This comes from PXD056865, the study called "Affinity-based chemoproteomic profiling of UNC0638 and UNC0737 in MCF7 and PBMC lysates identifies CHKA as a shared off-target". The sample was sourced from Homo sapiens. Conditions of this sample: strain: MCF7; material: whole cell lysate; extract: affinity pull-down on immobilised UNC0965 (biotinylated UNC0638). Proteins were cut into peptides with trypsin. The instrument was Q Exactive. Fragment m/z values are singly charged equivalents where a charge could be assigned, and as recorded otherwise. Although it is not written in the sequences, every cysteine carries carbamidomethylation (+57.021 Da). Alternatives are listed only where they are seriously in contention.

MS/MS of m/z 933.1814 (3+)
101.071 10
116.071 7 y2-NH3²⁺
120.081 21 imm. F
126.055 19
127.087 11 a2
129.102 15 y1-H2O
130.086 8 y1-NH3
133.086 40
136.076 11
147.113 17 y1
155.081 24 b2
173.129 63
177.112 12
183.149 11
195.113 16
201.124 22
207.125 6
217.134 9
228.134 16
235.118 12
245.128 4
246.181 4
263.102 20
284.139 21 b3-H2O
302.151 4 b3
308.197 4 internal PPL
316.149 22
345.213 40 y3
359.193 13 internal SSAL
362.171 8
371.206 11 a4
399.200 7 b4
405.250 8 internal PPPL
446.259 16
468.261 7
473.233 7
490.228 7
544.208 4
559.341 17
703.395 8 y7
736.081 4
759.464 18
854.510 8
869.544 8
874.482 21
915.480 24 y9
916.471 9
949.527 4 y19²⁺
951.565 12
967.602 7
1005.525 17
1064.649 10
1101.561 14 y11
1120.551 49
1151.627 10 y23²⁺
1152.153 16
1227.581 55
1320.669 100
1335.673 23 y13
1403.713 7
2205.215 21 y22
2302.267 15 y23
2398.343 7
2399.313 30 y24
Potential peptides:
  GPFPPPPPLPLAAPLPHSVPDSSALPTK (0.90)
Modified residues: none
Calculated mass: 2796.5214 Da
Precursor error: +0.3 ppm
From protein: FH1/FH2 domain-containing protein 1 (FHOD1, Q9Y613)
Order not fixed by the main ion series: G1-P2, P7-L9, P10-L15, P16-H17, S18-V19, P20-D21, S22-L25, P26-T27